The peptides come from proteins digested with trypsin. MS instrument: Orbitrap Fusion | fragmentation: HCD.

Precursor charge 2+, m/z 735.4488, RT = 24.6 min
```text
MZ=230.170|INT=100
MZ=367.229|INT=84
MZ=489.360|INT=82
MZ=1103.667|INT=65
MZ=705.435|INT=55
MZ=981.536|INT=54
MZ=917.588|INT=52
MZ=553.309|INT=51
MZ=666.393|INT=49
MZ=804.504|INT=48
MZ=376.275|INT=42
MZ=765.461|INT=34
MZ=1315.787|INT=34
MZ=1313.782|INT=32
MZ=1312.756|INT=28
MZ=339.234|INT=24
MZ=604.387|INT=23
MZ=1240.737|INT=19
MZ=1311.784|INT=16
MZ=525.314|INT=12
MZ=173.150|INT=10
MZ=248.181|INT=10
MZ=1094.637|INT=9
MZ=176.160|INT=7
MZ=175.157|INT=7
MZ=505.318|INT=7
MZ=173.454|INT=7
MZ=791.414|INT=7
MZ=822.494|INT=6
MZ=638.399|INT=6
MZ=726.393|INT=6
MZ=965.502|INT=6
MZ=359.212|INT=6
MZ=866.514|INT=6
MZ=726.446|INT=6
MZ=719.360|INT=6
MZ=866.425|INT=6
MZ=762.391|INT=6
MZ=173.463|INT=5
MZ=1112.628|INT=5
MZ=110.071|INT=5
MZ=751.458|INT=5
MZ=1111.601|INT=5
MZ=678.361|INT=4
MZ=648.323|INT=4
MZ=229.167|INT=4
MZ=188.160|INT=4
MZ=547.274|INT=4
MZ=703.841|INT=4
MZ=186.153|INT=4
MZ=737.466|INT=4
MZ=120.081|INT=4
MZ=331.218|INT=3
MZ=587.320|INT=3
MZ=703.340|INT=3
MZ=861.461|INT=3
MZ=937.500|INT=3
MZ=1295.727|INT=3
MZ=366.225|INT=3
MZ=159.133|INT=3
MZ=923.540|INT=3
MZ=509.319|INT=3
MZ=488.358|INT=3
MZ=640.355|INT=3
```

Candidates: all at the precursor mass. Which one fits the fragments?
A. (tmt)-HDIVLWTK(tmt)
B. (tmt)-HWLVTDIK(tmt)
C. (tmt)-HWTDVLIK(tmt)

B - (tmt)-HWLVTDIK(tmt).

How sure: 0.99
Marked peaks:
  376.275 y_1
  489.360 y_2
  604.387 y_3
  705.435 y_4
  804.504 y_5
  917.588 y_6
  1103.667 y_7
  367.229 b_1
  553.309 b_2
  666.393 b_3
  765.461 b_4
  866.514 b_5
  981.536 b_6
  339.234 a_1
  525.314 a_2
  638.399 a_3
  737.466 a_4
  726.446 prec-18(2+)
  110.071 Imm-H
  230.170 cleaved tag